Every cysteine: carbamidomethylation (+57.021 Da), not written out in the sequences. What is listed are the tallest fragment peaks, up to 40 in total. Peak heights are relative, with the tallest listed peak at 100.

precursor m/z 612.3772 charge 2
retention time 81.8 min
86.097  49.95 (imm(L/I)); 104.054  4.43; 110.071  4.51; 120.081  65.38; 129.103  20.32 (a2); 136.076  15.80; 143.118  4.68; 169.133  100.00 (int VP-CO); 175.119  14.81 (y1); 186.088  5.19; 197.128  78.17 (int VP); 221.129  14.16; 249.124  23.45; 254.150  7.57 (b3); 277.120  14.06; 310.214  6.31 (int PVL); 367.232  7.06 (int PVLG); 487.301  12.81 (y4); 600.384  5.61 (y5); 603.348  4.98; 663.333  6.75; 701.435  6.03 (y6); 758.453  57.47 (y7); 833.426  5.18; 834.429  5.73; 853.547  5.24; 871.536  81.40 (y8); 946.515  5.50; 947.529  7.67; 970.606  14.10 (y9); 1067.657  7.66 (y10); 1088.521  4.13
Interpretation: GVPVLGTLAQLR, probability 0.99
Mods: none; Formula: C55H98N16O15; Share of listed intensity explained: 70%

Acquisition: The sample is from Microbacterium sp. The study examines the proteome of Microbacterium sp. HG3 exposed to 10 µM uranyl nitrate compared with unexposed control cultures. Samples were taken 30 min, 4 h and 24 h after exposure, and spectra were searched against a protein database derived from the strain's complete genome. Proteins were separated by SDS-PAGE, gel bands were excised and digested with trypsin, and peptides were analysed by nanoLC-MS/MS with a 180-min gradient on a Q Exactive HF. Sample conditions: strain: HG3. Protease: trypsin. Tandem mass spectra were obtained on Q Exactive HF.